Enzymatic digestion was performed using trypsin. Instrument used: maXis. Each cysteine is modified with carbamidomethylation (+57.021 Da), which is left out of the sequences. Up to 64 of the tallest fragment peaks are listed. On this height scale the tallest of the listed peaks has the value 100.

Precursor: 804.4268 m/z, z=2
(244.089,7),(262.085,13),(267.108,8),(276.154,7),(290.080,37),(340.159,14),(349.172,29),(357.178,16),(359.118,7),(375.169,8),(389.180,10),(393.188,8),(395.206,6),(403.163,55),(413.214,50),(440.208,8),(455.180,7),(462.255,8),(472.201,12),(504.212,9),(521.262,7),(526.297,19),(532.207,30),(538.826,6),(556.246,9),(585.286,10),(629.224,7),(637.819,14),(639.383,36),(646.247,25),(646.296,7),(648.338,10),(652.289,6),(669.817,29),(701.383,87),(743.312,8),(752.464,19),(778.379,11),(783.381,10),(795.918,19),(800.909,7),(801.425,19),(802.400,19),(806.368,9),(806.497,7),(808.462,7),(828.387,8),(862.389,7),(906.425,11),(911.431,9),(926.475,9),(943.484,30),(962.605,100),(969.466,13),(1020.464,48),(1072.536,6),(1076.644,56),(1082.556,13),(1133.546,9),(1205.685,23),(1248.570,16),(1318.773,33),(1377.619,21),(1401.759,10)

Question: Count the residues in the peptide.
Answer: Residues: 13.

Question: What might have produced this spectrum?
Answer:
- CELENPIILIHEK	0.99

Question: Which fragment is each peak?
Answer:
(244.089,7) [none],(262.085,13) [a2],(267.108,8) [int HE],(276.154,7) [y2],(290.080,37) [b2],(340.159,14) [none],(349.172,29) [none],(357.178,16) [none],(359.118,7) [none],(375.169,8) [a3],(389.180,10) [none],(393.188,8) [none],(395.206,6) [y3-H2O],(403.163,55) [b3],(413.214,50) [y3],(440.208,8) [none],(455.180,7) [none],(462.255,8) [none],(472.201,12) [none],(504.212,9) [a4],(521.262,7) [none],(526.297,19) [y4],(532.207,30) [b4],(538.826,6) [y9^2],(556.246,9) [none],(585.286,10) [none],(629.224,7) [b5-NH3],(637.819,14) [none],(639.383,36) [y5],(646.247,25) [b5],(646.296,7) [none],(648.338,10) [none],(652.289,6) [none],(669.817,29) [none],(701.383,87) [none],(743.312,8) [b6],(752.464,19) [y6],(778.379,11) [none],(783.381,10) [none],(795.918,19) [prec-NH3^2],(800.909,7) [none],(801.425,19) [none],(802.400,19) [none],(806.368,9) [none],(806.497,7) [none],(808.462,7) [none],(828.387,8) [none],(862.389,7) [none],(906.425,11) [none],(911.431,9) [none],(926.475,9) [none],(943.484,30) [none],(962.605,100) [y8],(969.466,13) [b8],(1020.464,48) [none],(1072.536,6) [none],(1076.644,56) [y9],(1082.556,13) [b9],(1133.546,9) [none],(1205.685,23) [y10],(1248.570,16) [none],(1318.773,33) [y11],(1377.619,21) [none],(1401.759,10) [none]
Looks chimeric with: LNEDINEEWISDK/2 at m/z 802.88, with y3 349.172, b3 357.178, y4 462.255, b4 472.201, b5 585.286, y5 648.338, y8 1020.464, y9 1133.546, y10 1248.570, y11 1377.619